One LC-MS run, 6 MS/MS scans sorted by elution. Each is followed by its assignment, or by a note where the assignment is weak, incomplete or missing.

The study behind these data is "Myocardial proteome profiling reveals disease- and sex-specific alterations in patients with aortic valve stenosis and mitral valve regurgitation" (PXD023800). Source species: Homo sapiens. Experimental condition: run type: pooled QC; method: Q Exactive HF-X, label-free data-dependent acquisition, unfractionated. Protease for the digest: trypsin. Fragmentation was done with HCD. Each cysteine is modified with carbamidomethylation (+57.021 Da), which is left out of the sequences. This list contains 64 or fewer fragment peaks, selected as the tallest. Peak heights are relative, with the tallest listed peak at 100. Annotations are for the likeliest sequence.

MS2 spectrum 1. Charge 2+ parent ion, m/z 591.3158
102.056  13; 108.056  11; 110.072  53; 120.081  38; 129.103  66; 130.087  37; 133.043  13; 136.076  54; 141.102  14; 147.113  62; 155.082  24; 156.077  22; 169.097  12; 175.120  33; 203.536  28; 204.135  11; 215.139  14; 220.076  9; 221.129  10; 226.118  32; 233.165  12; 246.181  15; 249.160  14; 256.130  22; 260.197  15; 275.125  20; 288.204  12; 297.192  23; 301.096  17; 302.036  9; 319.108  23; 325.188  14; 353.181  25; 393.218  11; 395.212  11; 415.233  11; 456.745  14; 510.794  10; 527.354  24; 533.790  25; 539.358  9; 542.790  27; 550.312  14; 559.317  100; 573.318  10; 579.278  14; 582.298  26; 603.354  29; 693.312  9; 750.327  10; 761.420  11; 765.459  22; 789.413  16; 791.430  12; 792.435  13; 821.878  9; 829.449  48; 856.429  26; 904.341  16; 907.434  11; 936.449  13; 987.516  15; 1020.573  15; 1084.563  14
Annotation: y1 +K 147.113, y2 +V 246.181, y3 +M(ox) 393.218, y5 +PI 603.354, y7 +PE 829.449, y7 2+ 415.233, y9 +GT 987.516, y10 +P 1084.563, y10 2+ 542.790, b4 353.181, b6 +PE 579.278, b8 +PI 789.413, b9 +M(ox) 936.449, y1-H2O 129.103, y1-NH3 130.087, y5-CH4SO 539.358, y8-H2O 2+ 456.745, y10-CH4SO 1020.573, a4 325.188, a8 761.420, precursor-CH4SO 2+ 559.317, PGT internal 256.130, Imm-E 102.056
Sequences that fit:
  PPGTPEPIM(ox)VK | 99%
Mods: oxidation on M9; Calculated mass: 1180.6162 Da; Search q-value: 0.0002; Protein match: Titin (TTN, Q8WZ42); Order taken from the database: G3-T4, P5-E6, P7-I8

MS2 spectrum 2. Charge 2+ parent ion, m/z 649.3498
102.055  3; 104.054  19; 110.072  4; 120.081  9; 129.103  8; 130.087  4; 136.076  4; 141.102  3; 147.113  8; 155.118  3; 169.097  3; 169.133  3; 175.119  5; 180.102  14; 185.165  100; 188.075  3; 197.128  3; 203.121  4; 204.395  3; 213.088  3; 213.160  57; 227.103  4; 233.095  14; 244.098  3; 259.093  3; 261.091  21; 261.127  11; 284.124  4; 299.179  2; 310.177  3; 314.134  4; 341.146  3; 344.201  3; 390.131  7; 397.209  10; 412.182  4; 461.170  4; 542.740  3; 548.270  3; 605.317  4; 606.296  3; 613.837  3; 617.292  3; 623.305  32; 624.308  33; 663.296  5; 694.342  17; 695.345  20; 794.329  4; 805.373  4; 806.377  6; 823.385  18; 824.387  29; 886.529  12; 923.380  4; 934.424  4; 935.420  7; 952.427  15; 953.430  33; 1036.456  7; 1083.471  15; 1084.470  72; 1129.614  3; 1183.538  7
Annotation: y1 +K 147.113, y8 886.529, y10 +DQ 1129.614, y11 2+ +P 613.837, b2 +AP 169.097, b3 +D 284.124, b4 +Q 412.182, y1-H2O 129.103, y1-NH3 130.087, y11-NH3 2+ 605.317, a2 141.102, Imm-E 102.055
Sequences that fit:
  APDQPIVTEVTK | 40%
  something else | 60%

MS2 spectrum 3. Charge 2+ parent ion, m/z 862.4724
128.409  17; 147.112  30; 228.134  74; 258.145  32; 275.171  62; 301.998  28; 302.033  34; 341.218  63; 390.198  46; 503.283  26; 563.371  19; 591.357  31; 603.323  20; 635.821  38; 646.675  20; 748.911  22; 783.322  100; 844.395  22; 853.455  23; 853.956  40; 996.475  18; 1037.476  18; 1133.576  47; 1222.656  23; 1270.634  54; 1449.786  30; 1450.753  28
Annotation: y1 +K 147.112, y2 +Q 275.171, y3 +N(deam) 390.198, y4 +I 503.283, y10 1133.576, y11 +H 1270.634, y11 2+ 635.821, y13 2+ +LL 748.911, b2 +VQ 228.134, b3 +L 341.218, b5 +LH 591.357, y2-NH3 258.145, precursor-H2O 2+ 853.455, precursor-NH3 2+ 853.956
Sequences that fit:
  VQLLHSQNTSLIN(deam)QK | 98%
Mods: deamidation on N13; Calculated mass: 1722.9264 Da; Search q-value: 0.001; Order taken from the database: V1-Q2, S6-L11

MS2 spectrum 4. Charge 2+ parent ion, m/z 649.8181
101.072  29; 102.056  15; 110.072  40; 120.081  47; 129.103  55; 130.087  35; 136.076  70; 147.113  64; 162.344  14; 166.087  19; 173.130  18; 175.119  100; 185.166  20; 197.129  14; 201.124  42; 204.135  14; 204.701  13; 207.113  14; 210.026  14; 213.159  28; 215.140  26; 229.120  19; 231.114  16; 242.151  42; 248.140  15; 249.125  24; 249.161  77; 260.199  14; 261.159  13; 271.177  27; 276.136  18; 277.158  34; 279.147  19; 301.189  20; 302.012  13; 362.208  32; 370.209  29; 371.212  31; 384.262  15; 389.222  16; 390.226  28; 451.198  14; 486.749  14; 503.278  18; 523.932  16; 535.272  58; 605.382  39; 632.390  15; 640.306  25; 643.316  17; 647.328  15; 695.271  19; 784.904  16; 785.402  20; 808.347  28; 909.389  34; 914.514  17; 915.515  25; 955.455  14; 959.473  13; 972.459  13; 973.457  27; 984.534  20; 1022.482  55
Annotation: y1 +K 147.113, y2 +G 204.135, y4 +SC 451.198, y6 +EN(deam) 695.271, y7 +L 808.347, y8 +T 909.389, y9 +L 1022.482, b2 +YI 277.158, y1-H2O 129.103, y1-NH3 130.087, a2 249.161, Imm-E 102.056, Imm-Y 136.076
Sequences that fit:
  YILTLEN(deam)SCGK | 98%
Mods: deamidation on N7; Calculated mass: 1297.6224 Da; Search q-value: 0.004; Protein match: Titin (TTN, Q8WZ42); Order taken from the database: Y1-I2, E6-N7, S8-C9

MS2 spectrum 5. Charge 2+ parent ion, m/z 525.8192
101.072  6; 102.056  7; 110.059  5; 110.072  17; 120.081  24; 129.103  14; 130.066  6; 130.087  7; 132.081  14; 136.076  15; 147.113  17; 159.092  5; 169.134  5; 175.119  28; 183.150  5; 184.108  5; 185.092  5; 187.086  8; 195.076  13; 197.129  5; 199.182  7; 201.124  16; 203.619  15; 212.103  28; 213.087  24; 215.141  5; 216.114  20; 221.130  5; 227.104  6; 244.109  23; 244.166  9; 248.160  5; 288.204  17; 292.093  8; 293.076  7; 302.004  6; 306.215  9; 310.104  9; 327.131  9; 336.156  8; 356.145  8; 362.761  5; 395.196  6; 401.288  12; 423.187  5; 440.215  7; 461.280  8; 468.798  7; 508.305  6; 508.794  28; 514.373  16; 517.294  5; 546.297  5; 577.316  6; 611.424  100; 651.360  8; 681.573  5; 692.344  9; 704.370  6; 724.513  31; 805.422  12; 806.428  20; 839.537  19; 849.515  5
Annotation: y1 +R 175.119, y2 +I 288.204, y3 +L 401.288, y4 +I 514.373, y5 +P 611.424, y5 2+ 306.215, y6 +L 724.513, y6 2+ 362.761, y7 +D 839.537, y8 2+ +P 468.798, b2 +NP 212.103, b3 +D 327.131, b4 +L 440.215, b2-NH3 195.076, b3-NH3 310.104, b4-NH3 423.187, a2 184.108, PD-CO internal 185.092, PD internal 213.087
Sequences that fit:
  NPDLPILIR | 99%
Mods: none; Calculated mass: 1049.6233 Da; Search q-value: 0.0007; Protein match: NADH dehydrogenase [ubiquinone] 1 alpha subcomplex subunit 2 (NDUFA2, O43678); Order taken from the database: none

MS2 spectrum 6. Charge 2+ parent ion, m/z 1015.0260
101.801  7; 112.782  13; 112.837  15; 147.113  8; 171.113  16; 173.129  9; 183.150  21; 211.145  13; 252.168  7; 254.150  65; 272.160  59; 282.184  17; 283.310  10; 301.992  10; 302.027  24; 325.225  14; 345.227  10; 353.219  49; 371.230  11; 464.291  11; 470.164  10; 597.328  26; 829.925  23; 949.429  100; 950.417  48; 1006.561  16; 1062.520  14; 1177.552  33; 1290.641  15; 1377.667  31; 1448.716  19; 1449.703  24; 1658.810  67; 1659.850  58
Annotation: y1 +K 147.113, y8 949.429, y9 +I 1062.520, y10 +D 1177.552, y11 +I 1290.641, y12 +S 1377.667, y13 +A 1448.716, y15 +PI 1658.810, y15 2+ 829.925, b2 +GL 171.113, b3 +T 272.160, b4 +V 371.230, b3-H2O 254.150, b4-H2O 353.219, PI-CO internal 183.150, PI internal 211.145, PIA internal 282.184, PIASID internal 597.328
Sequences that fit:
  GLTVPIASIDIPSGW(diox)DVEK | 80%
  something else | 20%